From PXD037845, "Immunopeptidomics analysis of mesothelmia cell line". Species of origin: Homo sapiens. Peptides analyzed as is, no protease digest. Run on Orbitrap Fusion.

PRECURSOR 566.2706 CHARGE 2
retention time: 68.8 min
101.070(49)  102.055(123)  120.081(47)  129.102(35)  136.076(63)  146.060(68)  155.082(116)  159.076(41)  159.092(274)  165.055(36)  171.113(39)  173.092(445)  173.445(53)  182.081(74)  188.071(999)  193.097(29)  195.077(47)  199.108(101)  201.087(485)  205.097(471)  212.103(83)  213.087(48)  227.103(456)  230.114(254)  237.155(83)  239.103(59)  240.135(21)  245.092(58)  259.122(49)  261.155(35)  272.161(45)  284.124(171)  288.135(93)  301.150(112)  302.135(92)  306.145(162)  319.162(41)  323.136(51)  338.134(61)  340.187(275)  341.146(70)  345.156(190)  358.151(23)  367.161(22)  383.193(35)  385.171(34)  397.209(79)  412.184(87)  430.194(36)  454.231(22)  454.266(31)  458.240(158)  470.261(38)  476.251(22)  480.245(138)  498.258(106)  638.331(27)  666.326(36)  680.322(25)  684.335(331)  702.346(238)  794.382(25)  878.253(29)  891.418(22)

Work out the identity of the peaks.
205.097 y1 | 306.145 y2 | 476.251 y4 | 702.346 y6 | 201.087 b2 | 302.135 b3 | 430.194 b4 | 288.135 y2-H2O | 345.156 y3-H2O | 458.240 y4-H2O | 684.335 y6-H2O | 284.124 b3-H2O | 412.184 b4-H2O | 173.092 a2 | 159.076 internal GT | 171.113 internal LG | 199.108 internal PE-CO | 212.103 internal TQ-H2O | 227.103 internal PE | 230.114 internal TQ | 272.161 internal LGT | 340.187 internal PEL | 397.209 internal PELG | 498.258 internal PELGT | 101.070 imm Q | 102.055 imm E | 159.092 imm W

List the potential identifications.
AETQPELGTW 0.99

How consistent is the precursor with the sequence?
The error is +2.0 ppm, given a calculated m/z of 566.2695.